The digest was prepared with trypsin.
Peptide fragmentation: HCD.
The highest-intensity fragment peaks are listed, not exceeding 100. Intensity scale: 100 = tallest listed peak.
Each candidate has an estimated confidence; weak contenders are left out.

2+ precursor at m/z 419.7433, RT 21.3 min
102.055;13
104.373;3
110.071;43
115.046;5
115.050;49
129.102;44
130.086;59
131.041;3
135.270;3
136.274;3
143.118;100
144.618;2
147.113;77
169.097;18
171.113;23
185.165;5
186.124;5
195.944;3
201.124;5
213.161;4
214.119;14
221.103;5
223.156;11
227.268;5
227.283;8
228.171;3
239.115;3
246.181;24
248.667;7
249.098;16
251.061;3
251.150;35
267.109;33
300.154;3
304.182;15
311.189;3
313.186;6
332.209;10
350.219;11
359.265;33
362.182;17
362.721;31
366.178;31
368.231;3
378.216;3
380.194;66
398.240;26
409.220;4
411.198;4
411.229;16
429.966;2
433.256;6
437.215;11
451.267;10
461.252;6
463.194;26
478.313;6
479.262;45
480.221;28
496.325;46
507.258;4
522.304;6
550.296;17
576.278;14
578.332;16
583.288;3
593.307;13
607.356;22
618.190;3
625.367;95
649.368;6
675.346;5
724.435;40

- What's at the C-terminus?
  The residue is lysine (K).

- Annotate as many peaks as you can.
  147.113 y1 +K; 246.181 y2 +V; 359.265 y3 +L; 496.325 y4 +H; 248.667 y4^2+; 625.367 y5 +E; 313.186 y5^2+; 724.435 y6 +V; 362.721 y6^2+; 115.050 b1 +[Carbamyl]-A; 214.119 b2 +V; 480.221 b4 +EH; 593.307 b5 +L; 129.102 y1-18; 130.086 y1-17; 228.171 y2-18; 478.313 y4-18; 607.356 y5-18; 304.182 y5-18^2+; 186.124 a2; 411.229 p-17^2+; 185.165 internal LV-28; 213.161 internal LV; 223.156 internal HL-28; 239.115 internal EH-28; 249.098 internal EH-18; 251.150 internal HL; 267.109 internal EH; 350.219 internal HLV; 362.182 internal EHL-18; 366.178 internal VEH; 380.194 internal EHL; 479.262 internal VEHL; 102.055 imm E; 110.071 imm H

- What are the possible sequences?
  [Carbamyl]-AVEHLVK, 90%

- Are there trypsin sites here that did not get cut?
  The peptide contains none.

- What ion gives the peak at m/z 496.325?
  The peak at m/z 496.325 comes from y4, that is, the last 4 residues (HLVK), charge 1+.